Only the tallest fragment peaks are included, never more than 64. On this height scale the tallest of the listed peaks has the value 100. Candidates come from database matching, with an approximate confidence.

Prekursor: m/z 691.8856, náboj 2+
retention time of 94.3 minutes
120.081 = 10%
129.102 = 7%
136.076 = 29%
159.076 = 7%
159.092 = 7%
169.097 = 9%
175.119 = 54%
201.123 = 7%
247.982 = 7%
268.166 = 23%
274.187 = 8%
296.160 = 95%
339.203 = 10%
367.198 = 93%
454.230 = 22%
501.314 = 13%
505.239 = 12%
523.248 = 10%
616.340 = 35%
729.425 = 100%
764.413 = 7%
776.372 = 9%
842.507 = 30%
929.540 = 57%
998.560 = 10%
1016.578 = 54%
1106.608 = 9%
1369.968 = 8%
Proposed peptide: (-17.03)-QALASSILDQVVR
ID confidence: 0.99
Mods: cyclisation to pyroglutamate on the N-terminus; Calculated monoisotopic mass: 1381.7565 Da; Precursor mass error: +0.1 ppm; Bonds covered: 9 of 12; Protein match: Large ribosomal subunit protein mL65 (Mrps30, Q9D0G0); Protein positions: 164-176; Taxon: Mus musculus
Interpreted peaks:
159.076,AS internal
175.119,y1
201.123,SI internal
268.166,a3
274.187,y2
296.160,b3
339.203,a4
367.198,b4
454.230,b5
501.314,y4
523.248,b6-H2O
616.340,y5
729.425,y6
842.507,y7
929.540,y8
998.560,y9-H2O
1016.578,y9

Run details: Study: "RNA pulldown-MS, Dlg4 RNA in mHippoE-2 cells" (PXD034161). Organism of origin: Mus musculus. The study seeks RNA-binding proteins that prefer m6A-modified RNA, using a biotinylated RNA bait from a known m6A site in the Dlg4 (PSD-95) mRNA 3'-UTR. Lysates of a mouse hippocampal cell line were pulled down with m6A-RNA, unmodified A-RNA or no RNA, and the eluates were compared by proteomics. Recorded for this sample: strain: mHippoE-2; material: hippocampal cell line lysate; extract: RNA pulldown, streptavidin-agarose, biotin elution. The peptides result from digestion with trypsin. Recorded on Q Exactive HF.